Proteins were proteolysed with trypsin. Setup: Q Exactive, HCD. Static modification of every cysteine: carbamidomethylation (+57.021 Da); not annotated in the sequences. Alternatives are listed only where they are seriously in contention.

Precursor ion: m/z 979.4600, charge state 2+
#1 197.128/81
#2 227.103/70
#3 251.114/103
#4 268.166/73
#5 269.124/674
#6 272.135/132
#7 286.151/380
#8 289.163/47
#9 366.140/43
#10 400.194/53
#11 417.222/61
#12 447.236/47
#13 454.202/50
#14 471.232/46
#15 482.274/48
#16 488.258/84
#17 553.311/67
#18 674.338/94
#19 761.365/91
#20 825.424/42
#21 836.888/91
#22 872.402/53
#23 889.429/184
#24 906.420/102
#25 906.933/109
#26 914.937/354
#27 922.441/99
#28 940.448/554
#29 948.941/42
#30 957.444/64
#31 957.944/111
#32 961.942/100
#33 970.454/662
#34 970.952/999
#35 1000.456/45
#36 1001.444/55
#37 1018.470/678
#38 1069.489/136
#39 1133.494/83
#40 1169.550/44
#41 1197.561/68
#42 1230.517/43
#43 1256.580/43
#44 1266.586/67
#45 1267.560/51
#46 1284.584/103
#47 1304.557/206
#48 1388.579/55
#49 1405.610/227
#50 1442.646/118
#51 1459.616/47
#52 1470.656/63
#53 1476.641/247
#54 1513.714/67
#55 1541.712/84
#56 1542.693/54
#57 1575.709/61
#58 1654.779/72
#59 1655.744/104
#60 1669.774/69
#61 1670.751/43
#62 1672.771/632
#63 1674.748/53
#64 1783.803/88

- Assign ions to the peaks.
  y2: 289.163
y3: 417.222
y4: 488.258
y5: 674.338
y6: 761.365
y7: 889.429
y8: 1018.470
y9: 1133.494
y11: 1304.557
y12: 1405.610
y13: 1476.641
y14: 1575.709
y15: 1672.771
y15++: 836.888
y16++: 914.937
b2: 286.151
b4: 482.274
b5: 553.311
b8: 825.424
b9: 940.448
b10: 1069.489
b11: 1197.561
b12: 1284.584
b13: 1470.656
b14: 1541.712
b15: 1669.774
b16: 1783.803
y2-NH3: 272.135
y3-NH3: 400.194
y4-NH3: 471.232
y7-NH3: 872.402
y8-H2O: 1000.456
y8-NH3: 1001.444
y10-NH3: 1230.517
y12-NH3: 1388.579
y13-NH3: 1459.616
y15-H2O: 1654.779
y15-NH3: 1655.744
y16-NH3++: 906.420
b2-NH3: 269.124
b9-H2O: 922.441
b12-H2O: 1266.586
b12-NH3: 1267.560
a11: 1169.550
a12: 1256.580
a14: 1513.714
p-H2O++: 970.454
p-NH3++: 970.952
PV internal: 197.128
PVA internal: 268.166

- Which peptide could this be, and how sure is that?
  ERPVATGNDEQSWAQNR
Match confidence: almost certain, 99%
Close rivals: none

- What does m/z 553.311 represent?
  m/z 553.311 is assigned as b5, that is, the first 5 residues (ERPVA), charge 1+.

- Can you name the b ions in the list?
  b2, b4, b5, b8, b9, b10, b11, b12, b13, b14, b15 and b16.

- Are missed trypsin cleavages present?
  No.